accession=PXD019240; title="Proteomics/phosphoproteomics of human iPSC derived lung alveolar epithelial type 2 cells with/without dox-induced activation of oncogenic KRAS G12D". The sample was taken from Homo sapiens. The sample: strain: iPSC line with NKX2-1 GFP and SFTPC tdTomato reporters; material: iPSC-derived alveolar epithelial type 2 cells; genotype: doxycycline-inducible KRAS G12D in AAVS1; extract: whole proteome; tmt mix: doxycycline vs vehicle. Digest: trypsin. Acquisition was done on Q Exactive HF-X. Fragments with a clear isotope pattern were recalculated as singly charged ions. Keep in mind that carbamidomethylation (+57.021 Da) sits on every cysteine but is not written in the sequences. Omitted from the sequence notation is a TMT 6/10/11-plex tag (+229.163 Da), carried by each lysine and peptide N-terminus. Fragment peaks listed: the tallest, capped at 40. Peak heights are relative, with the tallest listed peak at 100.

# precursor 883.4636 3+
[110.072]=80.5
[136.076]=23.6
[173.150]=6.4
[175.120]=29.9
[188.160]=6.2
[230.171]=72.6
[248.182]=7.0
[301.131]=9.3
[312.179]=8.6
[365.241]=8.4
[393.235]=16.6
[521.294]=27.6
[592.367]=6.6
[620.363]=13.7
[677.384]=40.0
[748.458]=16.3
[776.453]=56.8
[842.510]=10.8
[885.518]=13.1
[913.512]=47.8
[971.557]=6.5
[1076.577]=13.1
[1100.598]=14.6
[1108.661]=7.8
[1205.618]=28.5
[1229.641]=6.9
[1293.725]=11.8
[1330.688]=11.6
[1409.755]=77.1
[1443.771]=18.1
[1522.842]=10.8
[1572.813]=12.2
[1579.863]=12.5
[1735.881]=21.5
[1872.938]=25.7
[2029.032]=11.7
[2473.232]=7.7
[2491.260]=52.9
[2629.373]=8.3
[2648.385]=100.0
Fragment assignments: 175.120 = y1 +R, 842.510 = y4 +KFY, 971.557 = y5 +E, 1100.598 = y6 +E, 1229.641 = y7 +E, 1330.688 = y8 +T, 1443.771 = y9 +L, 1572.813 = y10 +E, 1735.881 = y11 +Y, 1872.938 = y12 +H, 2029.032 = y14 +GV, 393.235 = b1 +Y, 521.294 = b2 +Q, 620.363 = b3 +V, 677.384 = b4 +G, 776.453 = b5 +V, 913.512 = b6 +H, 1076.577 = b7 +Y, 1205.618 = b8 +E, 365.241 = a1, 592.367 = a3, 748.458 = a5, 885.518 = a6, 2648.385 = precursor, 301.131 = internal-HY, 110.072 = imm. H, 136.076 = imm. Y, 230.171 = whole tag
Shortlist:
- YQVGVHYELTEEEKFYR (firm, 99%)
Mods: only the fixed ones; Monoisotopic mass: 2647.3688 Da; Error: +0.1 ppm; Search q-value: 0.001; Source protein: Cytoplasmic dynein 1 heavy chain 1 (DYNC1H1, Q14204); Protein positions: 1004-1020; Taxon: Homo sapiens; Precursor neutral mass: 2647.369 Da; Order taken from the database: K14-Y16